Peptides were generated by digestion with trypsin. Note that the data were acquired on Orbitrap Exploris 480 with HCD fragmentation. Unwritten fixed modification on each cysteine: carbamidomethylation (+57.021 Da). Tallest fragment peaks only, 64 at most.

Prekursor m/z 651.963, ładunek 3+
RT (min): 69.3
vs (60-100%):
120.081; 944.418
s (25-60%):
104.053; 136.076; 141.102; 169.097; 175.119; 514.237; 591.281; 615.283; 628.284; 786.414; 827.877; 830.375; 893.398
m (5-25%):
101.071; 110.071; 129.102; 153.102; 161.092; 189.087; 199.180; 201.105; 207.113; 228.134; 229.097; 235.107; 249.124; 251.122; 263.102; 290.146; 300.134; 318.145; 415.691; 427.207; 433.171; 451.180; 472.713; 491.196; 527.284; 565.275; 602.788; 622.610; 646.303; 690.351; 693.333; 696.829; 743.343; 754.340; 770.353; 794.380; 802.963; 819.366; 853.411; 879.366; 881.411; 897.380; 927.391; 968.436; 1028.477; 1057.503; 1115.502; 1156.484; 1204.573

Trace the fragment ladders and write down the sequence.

The precursor is at m/z 651.963, its charge is 3+, and its neutral mass is 1952.867 Da.

Beginning at water plus a proton (19.018), read the y ions from the C-terminus:
y1 175.119: +156.101 = R
y2 290.146: +115.027 = D
y3 427.207: +137.061 = H
y4 514.237: +87.030 = S
y5 615.283: +101.046 = T
y6 743.343: +128.060 = Q
y7 830.375: +87.032 = S
y8 944.418: +114.043 = N
y9 1057.503: +113.085 = L/I
y10 1204.573: +147.070 = F
Last y ion to MH+: 749.30 = a stretch that the mass alone does not identify

b series | from N-terminus | start H+ (1.007):
b2 169.097: +168.090 = a gap (could be A + P, in either order)
b3 300.134: +131.037 = M
b 897.380: +597.246 = a stretch that the mass alone does not identify

Across the two ladders, b 300.134 to the complement of y 1204.573: 450.17 = a stretch that the mass alone does not identify

That gives (168.090 Da)M(450.17 Da)FLNSQTSHDR; these steps do not settle the rest. I and L are not distinguished.

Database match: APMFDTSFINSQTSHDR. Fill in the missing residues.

AP accounts for the 168.090 gap (calc. 168.090).
FDTS accounts for the 450.17 gap (calc. 450.175).
Calculated mass 1952.869 Da; observed 1952.867 Da.

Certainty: 99%
Peak assignments: 101.071: Q immonium | 104.053: M immonium | 110.071: H immonium | 120.081: F immonium | 141.102: a(2) | 161.092: int(TS-CO) | 169.097: b(2) | 175.119: y(1) | 189.087: int(TS) | 207.113: int(SF-CO) | 228.134: int(IN) | 235.107: int(SF) | 263.102: int(FD) | 290.146: y(2) | 300.134: b(3) | 415.691: y(7)^2+ | 427.207: y(3) | 451.180: int(FDTS) | 472.713: y(8)^2+ | 491.196: int(PMFD) | 514.237: y(4) | 602.788: y(10)^2+ | 615.283: y(5) | 628.284: y(16)^3+ | 646.303: y(11)^2+ | 696.829: y(12)^2+ | 743.343: y(6) | 754.340: y(13)^2+ | 819.366: y(14)-NH3^2+ | 827.877: y(14)^2+ | 830.375: y(7) | 879.366: b(8)-H2O | 893.398: y(15)^2+ | 897.380: b(8) | 927.391: y(8)-NH3 | 944.418: y(8) | 1057.503: y(9) | 1204.573: y(10)